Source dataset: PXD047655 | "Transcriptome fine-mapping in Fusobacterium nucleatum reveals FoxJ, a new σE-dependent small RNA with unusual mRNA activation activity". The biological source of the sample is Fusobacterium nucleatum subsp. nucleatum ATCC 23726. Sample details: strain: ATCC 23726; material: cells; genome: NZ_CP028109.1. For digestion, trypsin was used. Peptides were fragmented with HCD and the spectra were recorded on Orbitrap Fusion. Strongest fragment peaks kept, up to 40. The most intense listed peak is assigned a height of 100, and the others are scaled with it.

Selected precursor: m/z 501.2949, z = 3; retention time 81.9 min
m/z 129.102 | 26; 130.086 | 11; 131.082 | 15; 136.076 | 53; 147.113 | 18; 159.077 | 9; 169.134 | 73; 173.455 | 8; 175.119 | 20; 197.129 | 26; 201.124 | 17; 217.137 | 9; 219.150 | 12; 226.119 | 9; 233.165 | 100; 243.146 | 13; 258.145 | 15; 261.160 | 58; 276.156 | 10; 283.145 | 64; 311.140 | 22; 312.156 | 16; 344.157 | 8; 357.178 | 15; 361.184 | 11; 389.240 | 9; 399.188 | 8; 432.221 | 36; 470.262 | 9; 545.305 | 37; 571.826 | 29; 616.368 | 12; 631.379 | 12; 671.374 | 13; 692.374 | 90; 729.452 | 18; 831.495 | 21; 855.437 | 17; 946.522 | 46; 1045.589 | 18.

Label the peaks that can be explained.
147.113	y1
276.156	y2
389.240	y3
631.379	y5
831.495	y7
946.522	y8
1045.589	y9
571.826	y10^2+
261.160	b2
671.374	b6
129.102	y1-H2O
130.086	y1-NH3
258.145	y2-H2O
233.165	a2
312.156	internal-PVD
399.188	internal-PVDS

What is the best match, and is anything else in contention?
LFVPVDSINKIEK, probability 0.99
Likely also present: FYFLAGER/2 at m/z 501.76, with y1 175.119, b2 311.140, y3 361.184, y4 432.221, y5 545.305, y6 692.374, y7 855.437